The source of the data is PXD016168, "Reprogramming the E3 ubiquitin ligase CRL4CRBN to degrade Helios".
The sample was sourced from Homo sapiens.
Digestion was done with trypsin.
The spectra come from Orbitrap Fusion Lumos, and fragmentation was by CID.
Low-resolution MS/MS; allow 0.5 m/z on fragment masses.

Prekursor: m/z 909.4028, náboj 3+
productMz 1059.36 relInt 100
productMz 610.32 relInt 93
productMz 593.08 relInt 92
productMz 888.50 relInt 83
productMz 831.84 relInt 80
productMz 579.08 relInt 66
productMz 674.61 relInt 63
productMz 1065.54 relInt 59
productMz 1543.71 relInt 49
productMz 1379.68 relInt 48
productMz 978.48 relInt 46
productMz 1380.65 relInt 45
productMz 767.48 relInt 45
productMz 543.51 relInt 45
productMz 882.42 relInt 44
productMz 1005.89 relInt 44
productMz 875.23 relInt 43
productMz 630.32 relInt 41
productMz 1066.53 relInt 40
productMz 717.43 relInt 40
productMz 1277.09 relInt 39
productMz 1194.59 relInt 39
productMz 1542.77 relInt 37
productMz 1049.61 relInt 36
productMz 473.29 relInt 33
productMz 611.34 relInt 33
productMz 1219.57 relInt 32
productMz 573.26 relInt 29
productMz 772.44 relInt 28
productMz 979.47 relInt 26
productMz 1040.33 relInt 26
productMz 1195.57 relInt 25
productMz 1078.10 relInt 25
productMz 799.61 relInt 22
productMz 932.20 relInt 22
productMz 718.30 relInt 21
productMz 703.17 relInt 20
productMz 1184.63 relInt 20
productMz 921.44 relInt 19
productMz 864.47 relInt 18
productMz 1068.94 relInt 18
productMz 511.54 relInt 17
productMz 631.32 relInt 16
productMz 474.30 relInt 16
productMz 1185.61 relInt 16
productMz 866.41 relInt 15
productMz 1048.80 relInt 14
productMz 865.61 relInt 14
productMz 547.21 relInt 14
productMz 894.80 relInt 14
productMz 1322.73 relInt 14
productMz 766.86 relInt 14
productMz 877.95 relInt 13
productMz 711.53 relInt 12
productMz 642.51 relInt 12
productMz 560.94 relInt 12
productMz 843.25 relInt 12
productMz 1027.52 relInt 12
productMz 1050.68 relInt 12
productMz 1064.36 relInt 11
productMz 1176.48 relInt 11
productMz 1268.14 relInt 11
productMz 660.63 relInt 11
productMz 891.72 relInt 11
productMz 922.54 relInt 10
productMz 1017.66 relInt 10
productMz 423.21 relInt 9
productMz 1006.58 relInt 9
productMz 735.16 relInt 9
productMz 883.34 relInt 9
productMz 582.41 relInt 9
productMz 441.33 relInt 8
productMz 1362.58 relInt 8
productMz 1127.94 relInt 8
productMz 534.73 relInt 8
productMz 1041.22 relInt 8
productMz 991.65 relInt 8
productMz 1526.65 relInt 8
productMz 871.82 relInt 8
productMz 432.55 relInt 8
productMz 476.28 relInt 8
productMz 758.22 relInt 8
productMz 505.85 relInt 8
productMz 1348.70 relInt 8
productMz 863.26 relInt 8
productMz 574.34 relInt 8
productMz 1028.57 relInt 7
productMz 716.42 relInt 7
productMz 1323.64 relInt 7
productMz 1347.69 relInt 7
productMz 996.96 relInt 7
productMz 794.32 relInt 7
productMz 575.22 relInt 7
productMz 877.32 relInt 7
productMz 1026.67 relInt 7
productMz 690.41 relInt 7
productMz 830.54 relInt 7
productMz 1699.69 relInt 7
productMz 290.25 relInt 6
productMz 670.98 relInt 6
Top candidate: (tmt)-QDHPSSM(ox)GVYGQESGGFSGPGEN(deam)R (good, 85%)
Calculated monoisotopic mass: 2725.1877 Da; Error: -0.4 ppm; Protein: RNA-binding protein EWS (EWSR1, Q01844); Location: 269-292
Annotated peaks:
ion	m/z
y2	290.25
b6^2	441.33
b2	473.29
y4	476.28
b8^2	543.51
y5	573.26
y5 isotope	574.34
a3	582.41
b9^2	593.08
b3	610.32
b3 isotope	611.34
y6	630.32
y6 isotope	631.32
b10^2	674.61
b11^2	703.17
y7	717.43
y7 isotope	718.30
b12^2	766.86
b5	794.32
b13^2	831.84
y8	864.47
b14^2	875.23
y9	921.44
y9 isotope	922.54
b16^2	932.20
y10	978.48
y10 isotope	979.47
b17^2	1005.89
b7	1028.57
y21^2	1059.36
y11	1065.54
y11 isotope	1066.53
y22^2	1127.94
b9	1184.63
b9 isotope	1185.61
y12	1194.59
y12 isotope	1195.57
y13	1322.73
y13 isotope	1323.64
b10	1347.69
b10 isotope	1348.70
y14-NH3	1362.58
y14	1379.68
y14 isotope	1380.65
y15	1542.77